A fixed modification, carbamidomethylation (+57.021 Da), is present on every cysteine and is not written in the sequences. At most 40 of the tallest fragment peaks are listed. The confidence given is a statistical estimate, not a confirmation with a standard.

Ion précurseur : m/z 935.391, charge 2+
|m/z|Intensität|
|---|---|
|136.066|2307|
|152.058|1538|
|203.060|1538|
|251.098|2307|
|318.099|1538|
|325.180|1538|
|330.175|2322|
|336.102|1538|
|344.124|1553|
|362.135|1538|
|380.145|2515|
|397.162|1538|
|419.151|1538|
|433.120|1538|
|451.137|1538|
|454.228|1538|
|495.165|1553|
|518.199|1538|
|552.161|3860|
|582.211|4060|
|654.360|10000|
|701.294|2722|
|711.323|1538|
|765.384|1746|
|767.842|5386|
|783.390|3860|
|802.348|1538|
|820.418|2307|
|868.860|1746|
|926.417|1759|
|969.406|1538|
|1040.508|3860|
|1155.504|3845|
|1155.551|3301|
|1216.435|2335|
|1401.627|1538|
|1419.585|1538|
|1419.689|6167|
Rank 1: SGGKPQVEGAEDYTDSDD
ID confidence: fairly high
PTMs: none; Chemical formula: C75H112N20O36; Monoisotopic mass: 1868.7548 Da; Matched intensity: 48%; Backbone bonds with an ion: 7 of 17; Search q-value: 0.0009; Species: Escherichia coli; Cleavage: one end was not made by the enzyme
Fragment assignments:
- 318.099: y3-H2O+
- 330.175: b4+
- 336.102: y3+
- 362.135: DYT-H2O internal
- 380.145: DYT internal
- 433.120: y4-H2O+
- 451.137: y4+
- 454.228: PQVE internal
- 654.360: b7+
- 765.384: b8-H2O+
- 767.842: b15++
- 783.390: b8+
- 802.348: b16-H2O++
- 868.860: b17++
- 1040.508: b11+
- 1216.435: y11+
- 1401.627: b14-H2O+

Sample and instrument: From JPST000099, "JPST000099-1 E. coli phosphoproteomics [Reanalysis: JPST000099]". The analysed material came from Escherichia coli. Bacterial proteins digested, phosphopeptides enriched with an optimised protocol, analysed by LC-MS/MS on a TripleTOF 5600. Enzymatic digestion was performed using trypsin. Mass spectrometer: TripleTOF 5600.